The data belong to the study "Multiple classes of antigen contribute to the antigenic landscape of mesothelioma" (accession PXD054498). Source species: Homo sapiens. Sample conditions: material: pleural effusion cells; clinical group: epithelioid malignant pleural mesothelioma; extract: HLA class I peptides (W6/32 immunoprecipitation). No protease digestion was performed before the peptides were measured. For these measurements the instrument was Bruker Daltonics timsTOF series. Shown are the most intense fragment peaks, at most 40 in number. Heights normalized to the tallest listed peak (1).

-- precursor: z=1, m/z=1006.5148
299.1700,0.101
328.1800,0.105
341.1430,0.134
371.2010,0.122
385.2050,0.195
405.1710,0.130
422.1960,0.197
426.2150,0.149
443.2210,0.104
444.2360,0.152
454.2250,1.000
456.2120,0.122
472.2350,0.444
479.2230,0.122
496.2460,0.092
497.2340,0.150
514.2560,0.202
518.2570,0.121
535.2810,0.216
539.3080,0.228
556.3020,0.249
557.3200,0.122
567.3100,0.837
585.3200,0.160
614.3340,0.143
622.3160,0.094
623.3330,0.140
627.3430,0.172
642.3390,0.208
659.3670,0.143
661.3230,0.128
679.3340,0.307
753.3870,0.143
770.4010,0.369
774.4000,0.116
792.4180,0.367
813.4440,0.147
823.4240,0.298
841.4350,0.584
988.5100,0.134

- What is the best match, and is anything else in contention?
  DVIGSIGQAF
P(correct): 99%

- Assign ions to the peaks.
  - 454.2250: b5-H2O
- 567.3100: b6-H2O
- 841.4350: b9
- 472.2350: b5
- 770.4010: b8
- 792.4180: y8
- 679.3340: y7
- 823.4240: b9-H2O
- 535.2810: y5
- 642.3390: b7
- 422.1960: y4
- 385.2050: b4
- 585.3200: b6
- 444.2360: a5
- 813.4440: a9
- 988.5100: prec-H2O
- 661.3230: y7-H2O
- 557.3200: a6
- 518.2570: y5-NH3
- 774.4000: y8-H2O
- 328.1800: b3
- 299.1700: IGQ internal
- 622.3160: y6

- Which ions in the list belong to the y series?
  y4, y5, y6, y7 and y8.

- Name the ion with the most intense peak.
  Identity of m/z 454.2250: b5-H2O - the first 5 residues (DVIGS), charge 1+ after loss of water.

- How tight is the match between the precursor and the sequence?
  Taking 1006.5204 as the calculated m/z, the error equals -5.6 ppm.